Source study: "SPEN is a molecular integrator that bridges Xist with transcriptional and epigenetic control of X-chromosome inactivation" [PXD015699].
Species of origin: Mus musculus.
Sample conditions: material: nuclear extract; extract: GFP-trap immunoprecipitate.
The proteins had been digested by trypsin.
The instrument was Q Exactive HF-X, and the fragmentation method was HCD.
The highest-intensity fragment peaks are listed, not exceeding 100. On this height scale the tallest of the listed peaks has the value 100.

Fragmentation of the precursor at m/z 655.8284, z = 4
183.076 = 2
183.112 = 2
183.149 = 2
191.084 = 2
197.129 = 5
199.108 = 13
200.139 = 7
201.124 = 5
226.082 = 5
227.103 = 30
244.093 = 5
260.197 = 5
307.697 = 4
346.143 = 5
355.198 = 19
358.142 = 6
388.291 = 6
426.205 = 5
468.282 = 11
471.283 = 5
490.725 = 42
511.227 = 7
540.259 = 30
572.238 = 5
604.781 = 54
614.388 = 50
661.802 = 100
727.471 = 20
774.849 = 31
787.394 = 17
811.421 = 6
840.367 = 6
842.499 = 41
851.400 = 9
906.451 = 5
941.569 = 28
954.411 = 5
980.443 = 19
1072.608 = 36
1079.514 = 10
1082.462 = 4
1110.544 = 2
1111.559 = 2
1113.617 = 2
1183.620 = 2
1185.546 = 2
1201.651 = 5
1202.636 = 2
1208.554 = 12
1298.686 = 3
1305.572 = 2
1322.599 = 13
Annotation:
internal-PE-CO 199.108
internal-EN-H2O 226.082
internal-PE 227.103
internal-EN 244.093
y_2 260.197
y_5(2+) 307.697
internal-MVD 346.143
internal-PEK 355.198
internal-PEM 358.142
y_3 388.291
b_7(2+) 426.205
internal-LPEK 468.282
y_8(2+) 471.283
b_8(2+) 490.725
b_9(2+) 540.259
internal-PEMVD 572.238
b_10(2+) 604.781
y_5 614.388
b_11(2+) 661.802
y_6 727.471
b_13(2+) 774.849
b_14(2+) 840.367
y_7 842.499
b_7 851.400
y_8 941.569
b_8 980.443
y_9 1072.608
b_9 1079.514
y_10 1201.651
b_10 1208.554
b_11-NH3 1305.572
b_11 1322.599
Hits:
1) HAREVEEEVENPEMVDLPEKLK | confident
Molecular formula: C112H182N30O40S | Monoisotopic mass: 2619.2850 Da | Error: -0.2 ppm | Share of listed intensity explained: 88% | Source protein: Metastasis-associated protein MTA1 isoform 11 (Mta1, M1VHG6) | Species: Mus musculus | Neutral mass: 2619.284 Da | Residues whose order the peaks leave open: H1-E7, P18-E19, L21-K22